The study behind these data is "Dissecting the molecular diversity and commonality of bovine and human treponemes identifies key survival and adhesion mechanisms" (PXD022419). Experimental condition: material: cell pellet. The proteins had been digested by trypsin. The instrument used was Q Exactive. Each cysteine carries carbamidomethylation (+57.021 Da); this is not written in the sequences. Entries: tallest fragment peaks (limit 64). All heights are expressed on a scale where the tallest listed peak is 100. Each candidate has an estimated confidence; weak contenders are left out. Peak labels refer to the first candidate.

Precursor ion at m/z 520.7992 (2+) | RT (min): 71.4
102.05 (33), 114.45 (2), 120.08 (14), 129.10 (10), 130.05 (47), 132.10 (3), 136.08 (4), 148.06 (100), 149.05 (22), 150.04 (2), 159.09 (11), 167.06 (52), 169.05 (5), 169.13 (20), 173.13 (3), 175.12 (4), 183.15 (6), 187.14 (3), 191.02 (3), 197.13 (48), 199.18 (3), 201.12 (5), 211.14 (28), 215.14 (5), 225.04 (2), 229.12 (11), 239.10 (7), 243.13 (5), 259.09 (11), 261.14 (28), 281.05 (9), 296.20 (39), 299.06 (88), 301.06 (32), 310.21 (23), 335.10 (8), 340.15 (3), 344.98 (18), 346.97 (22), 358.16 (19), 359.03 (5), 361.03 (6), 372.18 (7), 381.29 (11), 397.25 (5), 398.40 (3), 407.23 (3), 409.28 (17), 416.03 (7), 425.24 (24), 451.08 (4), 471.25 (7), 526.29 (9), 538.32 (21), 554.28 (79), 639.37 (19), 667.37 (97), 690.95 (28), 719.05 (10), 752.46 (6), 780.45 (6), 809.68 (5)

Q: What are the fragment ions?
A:
148.06 y1 +E
261.14 y2 +L
211.14 b2 +IP
310.21 b3 +V
409.28 b4 +V
538.32 b5 +E
667.37 b6 +E
780.45 b7 +I
130.05 y1-H2O
243.13 y2-H2O
183.15 a2
381.29 a4
639.37 a6
752.46 a7
296.20 internal-PVV
340.15 internal-VEE-H2O
358.16 internal-VEE
372.18 internal-EEI
425.24 internal-PVVE
471.25 internal-VEEI
554.28 internal-PVVEE
102.05 immonium E

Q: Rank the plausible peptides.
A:
1. IPVVEEILE | 99%

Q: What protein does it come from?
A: thymidine phosphorylase (FUT82_12420, A0AAE6IV10, Treponema phagedenis), residues 425 to 433.

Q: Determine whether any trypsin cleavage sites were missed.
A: No.

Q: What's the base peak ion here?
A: Assignment for m/z 148.06: y1, i.e. the last residue (E), charge 1+.